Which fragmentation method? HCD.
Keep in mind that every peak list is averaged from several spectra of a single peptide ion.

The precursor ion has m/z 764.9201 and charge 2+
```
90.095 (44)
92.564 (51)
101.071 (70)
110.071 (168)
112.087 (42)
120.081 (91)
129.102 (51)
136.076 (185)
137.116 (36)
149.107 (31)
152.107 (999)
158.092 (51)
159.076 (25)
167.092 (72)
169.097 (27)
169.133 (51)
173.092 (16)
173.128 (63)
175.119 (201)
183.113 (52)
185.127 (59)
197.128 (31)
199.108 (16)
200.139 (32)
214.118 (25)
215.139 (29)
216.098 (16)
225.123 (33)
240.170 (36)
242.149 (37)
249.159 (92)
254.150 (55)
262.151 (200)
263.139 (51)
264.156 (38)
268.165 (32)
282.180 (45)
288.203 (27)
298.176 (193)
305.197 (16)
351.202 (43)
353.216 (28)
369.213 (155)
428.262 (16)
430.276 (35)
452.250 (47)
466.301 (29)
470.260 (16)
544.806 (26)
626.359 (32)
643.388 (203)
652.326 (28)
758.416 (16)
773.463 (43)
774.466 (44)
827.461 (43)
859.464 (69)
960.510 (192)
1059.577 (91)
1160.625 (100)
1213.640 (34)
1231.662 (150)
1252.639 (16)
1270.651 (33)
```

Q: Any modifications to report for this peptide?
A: Yes, specifically crotonylation on K2.

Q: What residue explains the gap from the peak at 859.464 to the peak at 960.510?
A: Observed difference: 101.046. Matching residue: threonine (T). Residue mass: 101.048.

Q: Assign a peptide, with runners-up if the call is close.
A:
  TK(cr)ATVTTDNVAALR: 99%

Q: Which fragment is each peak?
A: 112.09 [imm(R-NH3)], 158.09 [y1-NH3], 175.12 [y1], 242.15 [internal VAA], 288.20 [y2], 298.18 [b2], 351.20 [b3-H2O], 369.21 [b3], 430.28 [y4], 452.25 [b4-H2O], 470.26 [b4], 626.36 [y6-NH3], 643.39 [y6], 758.42 [y7], 859.46 [y8], 960.51 [y9], 1059.58 [y10], 1160.63 [y11], 1231.66 [y12]

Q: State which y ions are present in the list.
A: y1, y2, y4, y6, y7, y8, y9, y10, y11 and y12.

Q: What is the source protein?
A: TraT complement resistance protein (traT, P13979), residues 177 to 190.

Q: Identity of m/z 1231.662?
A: The peak at m/z 1231.662 belongs to y12, i.e. the last 12 residues (ATVTTDNVAALR), charge 1+.